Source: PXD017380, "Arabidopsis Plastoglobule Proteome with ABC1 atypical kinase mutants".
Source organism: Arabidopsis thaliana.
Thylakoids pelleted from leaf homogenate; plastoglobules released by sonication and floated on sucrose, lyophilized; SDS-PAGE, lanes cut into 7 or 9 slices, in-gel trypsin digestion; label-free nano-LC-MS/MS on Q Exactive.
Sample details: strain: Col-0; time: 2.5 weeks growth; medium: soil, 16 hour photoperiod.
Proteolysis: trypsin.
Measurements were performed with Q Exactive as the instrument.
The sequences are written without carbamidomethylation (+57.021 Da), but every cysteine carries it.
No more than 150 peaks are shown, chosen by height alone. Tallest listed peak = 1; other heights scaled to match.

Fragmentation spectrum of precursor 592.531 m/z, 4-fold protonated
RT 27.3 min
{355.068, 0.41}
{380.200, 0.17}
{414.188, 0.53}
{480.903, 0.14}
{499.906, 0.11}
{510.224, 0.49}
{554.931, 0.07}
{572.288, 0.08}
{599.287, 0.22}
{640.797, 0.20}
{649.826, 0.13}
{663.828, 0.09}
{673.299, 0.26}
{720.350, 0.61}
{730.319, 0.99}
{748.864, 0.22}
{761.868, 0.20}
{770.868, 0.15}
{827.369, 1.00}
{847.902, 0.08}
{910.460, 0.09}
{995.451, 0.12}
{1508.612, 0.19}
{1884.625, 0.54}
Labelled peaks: 510.224 -> y_4, 673.299 -> y_5 +Y, 730.319 -> y_6 +G, 827.369 -> y_7 +P, 414.188 -> y_7^2+, 380.200 -> b_3 +LEH, 720.350 -> b_12^2+, 770.868 -> b_13^2+ +T, 847.902 -> b_15^2+ +PG, 761.868 -> b_13-18^2+
Suggested sequence: LEHGFVYREHGNTPGYYDGR 0.90
Elemental formula: C106H147N31O32; Intensity explained: 63%; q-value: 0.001; Observed mass: 2366.095 Da; Cleavage: one end was not made by the enzyme; Order not fixed by the main ion series: L1-H3, G4-N12, Y17-R20